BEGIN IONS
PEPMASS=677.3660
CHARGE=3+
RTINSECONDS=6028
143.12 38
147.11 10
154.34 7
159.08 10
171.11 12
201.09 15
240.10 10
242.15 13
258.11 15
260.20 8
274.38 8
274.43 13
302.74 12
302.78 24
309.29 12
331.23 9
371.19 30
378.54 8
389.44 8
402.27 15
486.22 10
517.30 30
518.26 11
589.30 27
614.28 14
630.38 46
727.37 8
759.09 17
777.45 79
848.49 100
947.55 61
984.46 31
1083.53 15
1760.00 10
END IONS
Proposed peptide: GLAEQDIEQVVAFIDAALK - 0.99
Modified residues: none | Molecular formula: C91H148N22O30 | Monoisotopic mass: 2029.0732 Da | Mass error: +1.5 ppm | Explained intensity: 76% | Bond coverage: 15 of 18 | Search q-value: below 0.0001 | Neutral mass: 2029.076 Da
Ion assignments: y1 at 147.11; y2 at 260.20; y3 at 331.23; y4 at 402.27; y5 at 517.30; y6 at 630.38; y7 at 777.45; y8 at 848.49; y9 at 947.55; b2 at 171.11; b3 at 242.15; b4 at 371.19; b6 at 614.28; b7 at 727.37; b9 at 984.46; b10 at 1083.53; a2 at 143.12; int AE at 201.09; int EQ-H2O at 240.10; int EQ at 258.11

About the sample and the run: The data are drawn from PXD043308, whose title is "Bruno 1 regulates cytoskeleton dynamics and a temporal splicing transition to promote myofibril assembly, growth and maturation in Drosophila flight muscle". The sample was obtained from Drosophila melanogaster. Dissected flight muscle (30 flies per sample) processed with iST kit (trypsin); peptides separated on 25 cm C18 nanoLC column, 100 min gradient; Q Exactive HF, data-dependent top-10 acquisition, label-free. Enzyme: trypsin. Spectra from Q Exactive HF, fragmentation method HCD.